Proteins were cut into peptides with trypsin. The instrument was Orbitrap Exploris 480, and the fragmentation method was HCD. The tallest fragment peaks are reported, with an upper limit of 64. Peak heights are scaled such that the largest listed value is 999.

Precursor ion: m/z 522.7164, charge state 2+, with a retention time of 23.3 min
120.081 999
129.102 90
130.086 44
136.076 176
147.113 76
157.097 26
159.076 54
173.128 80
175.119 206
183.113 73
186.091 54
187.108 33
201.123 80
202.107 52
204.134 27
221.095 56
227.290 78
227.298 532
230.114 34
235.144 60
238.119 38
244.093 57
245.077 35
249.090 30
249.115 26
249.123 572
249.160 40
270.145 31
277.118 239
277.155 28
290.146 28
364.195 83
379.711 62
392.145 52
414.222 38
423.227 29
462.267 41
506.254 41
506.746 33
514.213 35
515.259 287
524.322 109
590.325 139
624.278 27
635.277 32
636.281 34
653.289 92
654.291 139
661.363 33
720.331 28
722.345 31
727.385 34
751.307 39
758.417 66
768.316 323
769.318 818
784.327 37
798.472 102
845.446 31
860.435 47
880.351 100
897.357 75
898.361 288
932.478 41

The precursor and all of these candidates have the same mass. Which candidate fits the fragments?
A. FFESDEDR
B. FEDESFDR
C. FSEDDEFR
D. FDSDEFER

Result: B, FEDESFDR.

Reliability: 98%
Fragment ions: F immonium at 120.081, y_1 at 175.119, a_2 at 249.123, b_2 at 277.118, y_2 at 290.146, b_3 at 392.145, y_5-H2O at 635.277, y_5 at 653.289, y_6 at 768.316, y_7 at 897.357